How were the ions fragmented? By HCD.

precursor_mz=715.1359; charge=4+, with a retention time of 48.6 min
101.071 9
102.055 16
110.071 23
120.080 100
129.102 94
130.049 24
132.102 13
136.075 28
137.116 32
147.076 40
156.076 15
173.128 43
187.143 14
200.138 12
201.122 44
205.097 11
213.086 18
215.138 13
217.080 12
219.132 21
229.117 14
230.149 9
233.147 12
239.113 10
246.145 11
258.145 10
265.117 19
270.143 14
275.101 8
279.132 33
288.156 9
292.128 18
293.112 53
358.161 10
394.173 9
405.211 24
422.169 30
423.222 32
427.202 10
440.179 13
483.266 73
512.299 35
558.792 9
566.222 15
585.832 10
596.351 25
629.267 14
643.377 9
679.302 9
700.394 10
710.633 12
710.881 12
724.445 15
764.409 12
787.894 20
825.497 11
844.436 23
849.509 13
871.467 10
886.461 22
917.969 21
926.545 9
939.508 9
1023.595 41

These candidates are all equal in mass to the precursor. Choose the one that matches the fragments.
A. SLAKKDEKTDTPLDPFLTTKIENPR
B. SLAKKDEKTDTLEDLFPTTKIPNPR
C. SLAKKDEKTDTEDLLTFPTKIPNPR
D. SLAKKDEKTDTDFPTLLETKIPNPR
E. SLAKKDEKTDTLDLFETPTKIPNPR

Option B. The b and y ions that match come to 6 for A, 18 for B, 13 for C, 10 for D and 14 for E.

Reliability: secure
Fragment ions:
ion	m/z
imm F	120.080
y4	483.266
b2	201.122
a2	173.128
y9	1023.595
y9(2+)	512.299
y5	596.351
b15(2+)	844.436
y23(3+)	886.461
b16(2+)	917.969
b14(2+)	787.894
imm E	102.055
y6	724.445
internal DL	229.117
internal TL-CO	187.143
internal TL	215.138
internal AK	200.138
precursor-NH3(4+)	710.881
y13(2+)	764.409
internal TD	217.080
precursor-H2O(4+)	710.633
y7	825.497
internal LED	358.161
b7(3+)	258.145
y10(2+)	585.832
y15(2+)	871.467
b6	643.377
internal KT	230.149
y8	926.545
b10(2+)	558.792